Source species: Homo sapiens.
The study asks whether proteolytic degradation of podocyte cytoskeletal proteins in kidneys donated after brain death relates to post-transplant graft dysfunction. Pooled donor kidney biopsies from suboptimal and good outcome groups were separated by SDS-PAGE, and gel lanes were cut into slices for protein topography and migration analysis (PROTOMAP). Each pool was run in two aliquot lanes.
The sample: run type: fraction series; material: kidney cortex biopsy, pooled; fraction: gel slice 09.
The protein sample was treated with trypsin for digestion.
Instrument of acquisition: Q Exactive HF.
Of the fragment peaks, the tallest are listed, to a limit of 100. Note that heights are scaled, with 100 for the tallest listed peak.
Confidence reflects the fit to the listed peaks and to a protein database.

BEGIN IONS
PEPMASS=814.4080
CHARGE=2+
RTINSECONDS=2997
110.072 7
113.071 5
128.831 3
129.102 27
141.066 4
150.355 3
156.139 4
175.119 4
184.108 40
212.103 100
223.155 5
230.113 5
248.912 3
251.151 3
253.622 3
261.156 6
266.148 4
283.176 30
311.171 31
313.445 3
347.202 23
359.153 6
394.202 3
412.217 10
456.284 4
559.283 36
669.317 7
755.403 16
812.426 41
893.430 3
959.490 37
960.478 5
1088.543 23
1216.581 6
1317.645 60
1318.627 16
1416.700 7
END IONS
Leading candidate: [Delta:H(2)C(2)]-NAVTQEFGPVPDTAR - high
PTMs: an acetaldehyde adduct on the N-terminus
Calculated monoisotopic mass: 1626.8002 Da
Precursor error: +0.8 ppm
Bond coverage: 11 of 14
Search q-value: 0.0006
Protein match: Aconitate hydratase, mitochondrial (ACO2, Q99798)
Position in protein: 634-648
Protein's organism: Homo sapiens
Residues whose order the peaks leave open: P9-V10, P11-D12, T13-A14
Matched peaks: {"a1": 113.071, "b1": 141.066, "y1": 175.119, "a2": 184.108, "b2": 212.103, "TQ internal": 230.113, "a3": 283.176, "b3": 311.171, "y3": 347.202, "TQE internal": 359.153, "b4-H2O": 394.202, "b4": 412.217, "y5": 559.283, "b6": 669.317, "y7": 755.403, "y8": 812.426, "y9": 959.490, "y10": 1088.543, "y11": 1216.581, "y12": 1317.645, "y13": 1416.700}